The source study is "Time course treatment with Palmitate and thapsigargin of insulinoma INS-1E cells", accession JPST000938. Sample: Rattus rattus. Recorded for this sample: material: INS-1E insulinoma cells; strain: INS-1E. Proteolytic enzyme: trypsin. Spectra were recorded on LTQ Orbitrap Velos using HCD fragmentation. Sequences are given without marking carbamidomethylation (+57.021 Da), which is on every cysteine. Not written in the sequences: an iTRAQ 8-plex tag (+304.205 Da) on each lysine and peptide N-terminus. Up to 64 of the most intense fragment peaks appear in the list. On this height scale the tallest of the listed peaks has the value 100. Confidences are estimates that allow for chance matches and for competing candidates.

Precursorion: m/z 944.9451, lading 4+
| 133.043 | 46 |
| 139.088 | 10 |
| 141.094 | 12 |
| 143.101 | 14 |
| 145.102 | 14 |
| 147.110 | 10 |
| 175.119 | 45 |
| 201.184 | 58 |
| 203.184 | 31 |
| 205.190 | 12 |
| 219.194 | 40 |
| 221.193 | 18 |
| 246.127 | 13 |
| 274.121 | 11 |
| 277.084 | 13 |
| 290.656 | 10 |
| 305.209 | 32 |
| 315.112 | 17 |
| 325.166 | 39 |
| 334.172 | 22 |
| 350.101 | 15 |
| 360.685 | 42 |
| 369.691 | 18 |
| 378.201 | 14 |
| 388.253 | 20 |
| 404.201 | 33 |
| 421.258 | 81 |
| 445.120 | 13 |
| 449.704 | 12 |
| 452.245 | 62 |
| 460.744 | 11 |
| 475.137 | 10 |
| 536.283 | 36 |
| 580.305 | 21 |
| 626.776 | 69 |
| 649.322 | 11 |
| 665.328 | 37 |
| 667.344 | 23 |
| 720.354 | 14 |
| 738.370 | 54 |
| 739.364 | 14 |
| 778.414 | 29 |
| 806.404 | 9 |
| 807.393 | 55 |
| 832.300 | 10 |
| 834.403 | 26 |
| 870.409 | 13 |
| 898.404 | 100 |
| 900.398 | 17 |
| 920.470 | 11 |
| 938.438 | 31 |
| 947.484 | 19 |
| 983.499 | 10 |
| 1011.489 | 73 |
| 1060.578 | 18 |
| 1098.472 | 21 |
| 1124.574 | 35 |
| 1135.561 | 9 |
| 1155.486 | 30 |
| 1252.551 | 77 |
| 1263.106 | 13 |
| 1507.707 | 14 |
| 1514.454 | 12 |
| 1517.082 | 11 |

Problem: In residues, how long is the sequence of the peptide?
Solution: The peptide is 27 residues long.

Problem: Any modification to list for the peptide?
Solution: Yes, the peptide bears oxidation on M1 and oxidation on M10.

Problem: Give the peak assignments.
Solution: 175.119 -> y1 +R, 421.258 -> y3 +FV, 536.283 -> y4 +D, 665.328 -> y5 +E, 778.414 -> y6 +L, 938.438 -> y7 +C, 1098.472 -> y8 +C, 1155.486 -> y9 +G, 1252.551 -> y10 +P, 626.776 -> y10^2, 452.245 -> b1 +M[Oxidation], 580.305 -> b2 +Q, 667.344 -> b3 +S, 738.370 -> b4 +A, 898.404 -> b5 +C, 1011.489 -> b6 +L, 1124.574 -> b7 +L, 1263.106 -> b17^2, 649.322 -> b3-H2O, 720.354 -> b4-H2O, 834.403 -> b5-CH4SO, 947.484 -> b6-CH4SO, 1060.578 -> b7-CH4SO, 870.409 -> a5, 983.499 -> a6, 246.127 -> int CL-CO, 274.121 -> int CL, 277.084 -> int M[Oxidation]E, 315.112 -> int PGC, 350.101 -> int SDM[Oxidation], 475.137 -> int PGCC, 133.043 -> imm. C(cam), 305.209 -> intact tag, 739.364 -> b4 iso1

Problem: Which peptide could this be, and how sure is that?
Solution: {"M[Oxidation]QSACLLSDM[Oxidation]ESFKAANPGCCLEDFVR": "99%"}

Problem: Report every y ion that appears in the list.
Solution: y1, y3, y4, y5, y6, y7, y8, y9 and y10.

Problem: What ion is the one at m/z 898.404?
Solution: The annotation at m/z 898.404 is b5, which stands for the first 5 residues (MQSAC), charge 1+.